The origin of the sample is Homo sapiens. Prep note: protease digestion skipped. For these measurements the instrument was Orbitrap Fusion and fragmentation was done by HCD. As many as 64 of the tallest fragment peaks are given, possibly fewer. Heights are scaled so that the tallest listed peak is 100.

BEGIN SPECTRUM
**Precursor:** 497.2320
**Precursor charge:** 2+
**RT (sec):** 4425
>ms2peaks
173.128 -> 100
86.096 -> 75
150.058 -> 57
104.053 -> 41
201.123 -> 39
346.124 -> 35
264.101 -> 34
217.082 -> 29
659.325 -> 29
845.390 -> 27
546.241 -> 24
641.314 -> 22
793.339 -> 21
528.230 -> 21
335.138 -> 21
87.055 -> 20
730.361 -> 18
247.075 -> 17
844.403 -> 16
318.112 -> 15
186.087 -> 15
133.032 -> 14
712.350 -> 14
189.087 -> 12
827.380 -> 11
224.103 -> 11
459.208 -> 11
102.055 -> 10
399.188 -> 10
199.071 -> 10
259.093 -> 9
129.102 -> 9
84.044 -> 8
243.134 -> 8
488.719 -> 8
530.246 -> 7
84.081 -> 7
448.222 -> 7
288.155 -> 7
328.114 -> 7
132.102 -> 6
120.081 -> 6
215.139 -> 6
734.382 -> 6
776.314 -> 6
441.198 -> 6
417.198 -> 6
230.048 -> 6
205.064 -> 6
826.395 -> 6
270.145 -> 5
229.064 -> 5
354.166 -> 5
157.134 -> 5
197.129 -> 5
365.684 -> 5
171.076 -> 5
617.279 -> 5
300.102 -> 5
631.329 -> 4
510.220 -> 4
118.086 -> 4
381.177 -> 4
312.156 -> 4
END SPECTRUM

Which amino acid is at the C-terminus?
Methionine, M.

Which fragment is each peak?
- a2, 173.128
- imm L/I, 86.096
- y1, 150.058
- imm M, 104.053
- b2, 201.123
- int. SEE, 346.124
- y2, 264.101
- int. SE, 217.082
- b6, 659.325
- b5, 546.241
- b6-H2O, 641.314
- y7, 793.339
- b5-H2O, 528.230
- y3, 335.138
- imm N, 87.055
- b7, 730.361
- y2-NH3, 247.075
- b8, 844.403
- y3-NH3, 318.112
- int. AN, 186.087
- b7-H2O, 712.350
- int. SE-CO, 189.087
- b8-NH3, 827.380
- int. LSEE, 459.208
- imm E, 102.055
- b4-H2O, 399.188
- int. SE-H2O, 199.071
- int. EE, 259.093
- imm E-H2O, 84.044
- int. EI, 243.134
- precursor-NH3(2+), 488.719
- y4, 448.222
- b3, 288.155
- int. SEE-H2O, 328.114
- int. EI-CO, 215.139
- y7-NH3, 776.314
- b4, 417.198
- b8-H2O, 826.395
- b3-H2O, 270.145
- a6, 631.329

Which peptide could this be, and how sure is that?
SLSEEIANM
How sure: 0.99